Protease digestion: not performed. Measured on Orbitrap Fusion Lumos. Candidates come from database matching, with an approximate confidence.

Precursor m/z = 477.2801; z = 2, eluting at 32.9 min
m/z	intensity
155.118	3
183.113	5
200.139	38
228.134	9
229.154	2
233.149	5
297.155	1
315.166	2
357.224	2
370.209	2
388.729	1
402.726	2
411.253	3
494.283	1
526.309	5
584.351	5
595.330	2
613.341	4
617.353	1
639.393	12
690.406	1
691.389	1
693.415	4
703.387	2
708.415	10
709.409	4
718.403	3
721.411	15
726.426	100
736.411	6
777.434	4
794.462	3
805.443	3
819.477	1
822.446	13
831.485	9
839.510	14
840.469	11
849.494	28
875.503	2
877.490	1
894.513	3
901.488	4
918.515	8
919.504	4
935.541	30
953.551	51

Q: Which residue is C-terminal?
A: L/I (leucine or isoleucine).

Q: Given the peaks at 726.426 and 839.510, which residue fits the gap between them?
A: The peaks are 113.084 apart, matching leucine or isoleucine (L/I) with residue mass 113.084.

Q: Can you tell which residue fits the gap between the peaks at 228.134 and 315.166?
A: The observed gap, 87.032, agrees with the residue mass of serine (S), 87.032.

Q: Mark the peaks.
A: 726.426 is y6, 953.551 is precursor, 200.139 is a2, 721.411 is b6, 839.510 is y7, 639.393 is y5, 708.415 is y6-18, 228.134 is b2, 233.149 is y2, 526.309 is y4, 584.351 is b5, 693.415 is a6, 411.253 is y7-18^2, 370.209 is y3, 315.166 is b3, 357.224 is internal SLR, 402.726 is b7-18^2, 297.155 is b3-18, 494.283 is internal SLRH

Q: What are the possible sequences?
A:
1. NLSLRHTL - 99%

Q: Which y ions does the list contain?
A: y2, y3, y4, y5, y6 and y7.